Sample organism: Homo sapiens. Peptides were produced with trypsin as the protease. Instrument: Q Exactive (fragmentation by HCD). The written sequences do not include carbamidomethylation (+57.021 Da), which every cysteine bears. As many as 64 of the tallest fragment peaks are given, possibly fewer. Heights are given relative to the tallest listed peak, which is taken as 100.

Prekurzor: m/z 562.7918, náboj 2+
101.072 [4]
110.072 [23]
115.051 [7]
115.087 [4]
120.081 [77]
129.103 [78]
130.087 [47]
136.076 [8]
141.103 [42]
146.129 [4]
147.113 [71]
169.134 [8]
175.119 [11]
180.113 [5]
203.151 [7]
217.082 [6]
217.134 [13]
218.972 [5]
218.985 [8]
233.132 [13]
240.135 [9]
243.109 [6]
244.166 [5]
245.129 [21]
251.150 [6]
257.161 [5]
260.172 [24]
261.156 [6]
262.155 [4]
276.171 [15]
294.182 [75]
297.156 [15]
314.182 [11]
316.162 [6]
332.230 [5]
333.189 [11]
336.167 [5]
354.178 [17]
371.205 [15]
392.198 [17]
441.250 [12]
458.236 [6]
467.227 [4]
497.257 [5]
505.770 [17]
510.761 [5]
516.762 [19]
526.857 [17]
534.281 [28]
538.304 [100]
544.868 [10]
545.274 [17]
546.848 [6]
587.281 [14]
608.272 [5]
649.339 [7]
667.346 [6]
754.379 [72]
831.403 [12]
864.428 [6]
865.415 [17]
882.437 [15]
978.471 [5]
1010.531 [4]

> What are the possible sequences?
K[+114.0429]QSEPFFK, probability 99%

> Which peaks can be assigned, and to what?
{"Imm-Q": 101.072, "Imm-F": 120.081, "y_1-18": 129.103, "y_1-17": 130.087, "y_1": 147.113, "internal SE": 217.082, "internal PF-28": 217.134, "internal PF": 245.129, "y_2-18": 276.171, "y_2": 294.182, "b_2-17": 354.178, "b_2": 371.205, "internal PFF": 392.198, "y_3": 441.250, "b_3": 458.236, "y_4": 538.304, "b_4": 587.281, "y_5-18": 649.339, "y_5": 667.346, "y_6": 754.379, "b_6": 831.403, "y_7-18": 864.428, "y_7-17": 865.415, "y_7": 882.437, "b_7": 978.471}

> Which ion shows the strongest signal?
For m/z 538.304, the assignment is y_4: the last 4 residues (PFFK), charge 1+.

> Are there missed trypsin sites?
No site was missed.